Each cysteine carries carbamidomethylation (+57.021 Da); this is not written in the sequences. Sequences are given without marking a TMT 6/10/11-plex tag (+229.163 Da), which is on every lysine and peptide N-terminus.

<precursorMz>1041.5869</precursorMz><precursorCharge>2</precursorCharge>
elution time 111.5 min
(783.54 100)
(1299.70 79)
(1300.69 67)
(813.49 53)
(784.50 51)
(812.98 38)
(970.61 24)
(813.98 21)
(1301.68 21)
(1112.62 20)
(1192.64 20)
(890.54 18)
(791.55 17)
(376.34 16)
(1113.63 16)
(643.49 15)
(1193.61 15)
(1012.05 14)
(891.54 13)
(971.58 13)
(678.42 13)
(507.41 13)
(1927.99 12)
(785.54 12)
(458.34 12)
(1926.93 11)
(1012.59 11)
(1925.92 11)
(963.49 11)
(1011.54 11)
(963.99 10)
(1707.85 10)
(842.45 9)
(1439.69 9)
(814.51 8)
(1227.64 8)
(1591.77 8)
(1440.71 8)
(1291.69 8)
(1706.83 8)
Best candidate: YVWLVYEQEGPLK
Chance of being right: 80%
Could also be: anything else (prob. 20%)
Measured neutral mass: 2081.159 Da
Peak identities: 376.34 (y(1)); 643.49 (y(4)); 678.42 (b(3)); 791.55 (b(4)); 890.54 (b(5)); 1011.54 (y(7)-H2O); 1012.59 (y(7)-NH3); 1192.64 (y(8)); 1193.61 (y(8) iso1); 1291.69 (y(9)); 1439.69 (b(9)); 1440.71 (b(9) iso1); 1706.83 (b(12)); 1707.85 (b(12) iso1)

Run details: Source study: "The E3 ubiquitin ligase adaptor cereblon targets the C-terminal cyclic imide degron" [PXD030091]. The study's record names Homo sapiens and Bos taurus. Sample conditions: material: eye lens; extract: tryptic peptides, high-pH reversed-phase fraction; fraction: 4. Digestion: trypsin. Note that the data were acquired on Orbitrap Fusion Lumos with CID fragmentation. Fragment m/z values are accurate only to about 0.5.